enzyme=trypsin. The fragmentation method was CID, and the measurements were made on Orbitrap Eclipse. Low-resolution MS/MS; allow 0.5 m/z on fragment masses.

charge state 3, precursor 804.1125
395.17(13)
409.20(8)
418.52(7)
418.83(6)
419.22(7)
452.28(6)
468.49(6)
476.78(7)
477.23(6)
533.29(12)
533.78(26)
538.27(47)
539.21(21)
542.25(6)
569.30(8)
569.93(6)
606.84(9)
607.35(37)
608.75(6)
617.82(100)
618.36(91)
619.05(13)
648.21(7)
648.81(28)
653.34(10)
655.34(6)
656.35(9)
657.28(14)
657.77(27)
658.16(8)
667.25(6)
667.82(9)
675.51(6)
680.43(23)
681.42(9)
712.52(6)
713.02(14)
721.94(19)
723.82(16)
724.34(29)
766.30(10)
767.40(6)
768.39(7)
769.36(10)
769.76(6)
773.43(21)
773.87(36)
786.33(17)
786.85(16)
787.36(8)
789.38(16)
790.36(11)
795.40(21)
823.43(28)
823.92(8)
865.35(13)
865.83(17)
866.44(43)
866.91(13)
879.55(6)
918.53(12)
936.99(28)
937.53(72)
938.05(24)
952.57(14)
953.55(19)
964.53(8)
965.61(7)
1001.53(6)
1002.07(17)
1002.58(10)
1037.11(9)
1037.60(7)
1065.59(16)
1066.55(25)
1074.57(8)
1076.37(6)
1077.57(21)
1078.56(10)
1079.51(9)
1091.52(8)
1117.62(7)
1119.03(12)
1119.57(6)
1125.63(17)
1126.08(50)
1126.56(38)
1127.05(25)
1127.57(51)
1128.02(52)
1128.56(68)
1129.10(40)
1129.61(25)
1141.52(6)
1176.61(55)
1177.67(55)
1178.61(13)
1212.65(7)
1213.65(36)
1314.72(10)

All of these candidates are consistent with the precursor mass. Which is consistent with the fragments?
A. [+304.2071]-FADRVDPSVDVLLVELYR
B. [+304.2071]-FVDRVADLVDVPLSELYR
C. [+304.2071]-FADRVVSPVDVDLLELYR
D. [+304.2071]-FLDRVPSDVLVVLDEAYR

Choice D, [+304.2071]-FLDRVPSDVLVVLDEAYR. Ion types: b and y; matched: 6 for A, 7 for B, 6 for C and 25 for D.

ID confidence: 99%
Fragment matches: y3 409.20, b4(2+) 418.83, b1 452.28, b5(2+) 468.49, y4 538.27, b8(2+) 617.82, y5 653.34, b3 680.43, b3 isotope 681.42, b10(2+) 723.82, y6 766.30, y6 isotope 767.40, b11(2+) 773.87, y7 865.35, y15(2+) 866.44, b13(2+) 879.55, b5-NH3 918.53, b14(2+) 937.53, y8 964.53, b15(2+) 1001.53, b16(2+) 1037.11, y9 1077.57, y9 isotope 1078.56, b7 1119.57, y10 1176.61